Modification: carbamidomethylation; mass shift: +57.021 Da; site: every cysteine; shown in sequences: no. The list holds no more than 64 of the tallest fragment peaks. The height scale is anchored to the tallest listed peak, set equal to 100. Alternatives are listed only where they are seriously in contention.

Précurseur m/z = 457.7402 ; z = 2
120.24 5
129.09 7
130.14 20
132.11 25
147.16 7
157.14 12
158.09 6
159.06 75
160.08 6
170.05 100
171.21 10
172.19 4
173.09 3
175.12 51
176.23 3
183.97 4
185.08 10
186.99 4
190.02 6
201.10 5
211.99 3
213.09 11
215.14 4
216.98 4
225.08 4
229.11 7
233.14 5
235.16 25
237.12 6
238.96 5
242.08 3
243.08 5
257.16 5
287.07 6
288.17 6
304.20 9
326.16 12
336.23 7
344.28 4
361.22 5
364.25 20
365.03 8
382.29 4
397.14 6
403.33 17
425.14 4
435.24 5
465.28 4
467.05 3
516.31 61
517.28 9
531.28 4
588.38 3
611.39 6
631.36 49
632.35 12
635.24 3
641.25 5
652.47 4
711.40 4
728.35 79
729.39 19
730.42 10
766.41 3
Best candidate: WPDIVER [99%]
Modifications: none
Precursor error: +0.1 ppm
Backbone bonds with an ion: 6 of 6
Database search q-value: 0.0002
Protein: Pyridine nucleotide-disulfide oxidoreductase dimerization region (gorA, I7G0D4)
Species: Mycolicibacterium smegmatis
Residues whose order the peaks leave open: none
Matched peaks:
120.24 5 "none"
129.09 7 "none"
130.14 20 "none"
132.11 25 "none"
147.16 7 "none"
157.14 12 "y1-H2O"
158.09 6 "none"
159.06 75 "none"
160.08 6 "none"
170.05 100 "none"
171.21 10 "none"
172.19 4 "none"
173.09 3 "none"
175.12 51 "y1"
176.23 3 "none"
183.97 4 "none"
185.08 10 "none"
186.99 4 "none"
190.02 6 "none"
201.10 5 "none"
211.99 3 "none"
213.09 11 "none"
215.14 4 "none"
216.98 4 "none"
225.08 4 "none"
229.11 7 "none"
233.14 5 "none"
235.16 25 "none"
237.12 6 "none"
238.96 5 "none"
242.08 3 "none"
243.08 5 "none"
257.16 5 "none"
287.07 6 "none"
288.17 6 "none"
304.20 9 "y2"
326.16 12 "none"
336.23 7 "none"
344.28 4 "none"
361.22 5 "none"
364.25 20 "none"
365.03 8 "none"
382.29 4 "none"
397.14 6 "none"
403.33 17 "y3"
425.14 4 "none"
435.24 5 "none"
465.28 4 "none"
467.05 3 "none"
516.31 61 "y4"
517.28 9 "y4 M+1"
531.28 4 "none"
588.38 3 "none"
611.39 6 "b5"
631.36 49 "y5"
632.35 12 "y5 M+1"
635.24 3 "none"
641.25 5 "none"
652.47 4 "none"
711.40 4 "y6-NH3"
728.35 79 "y6"
729.39 19 "y6 M+1"
730.42 10 "none"
766.41 3 "none"

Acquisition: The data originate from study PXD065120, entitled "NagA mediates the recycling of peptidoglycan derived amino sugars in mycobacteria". The sample originates from Mycolicibacterium smegmatis. Sample conditions: material: whole cells; medium: Middlebrook 7H9; time: mid-exponential phase (OD600 0.8); genotype: nagA deletion mutant. Digested with trypsin. Run on Orbitrap Fusion. Fragments were measured at unit resolution, so match them within 0.5 m/z.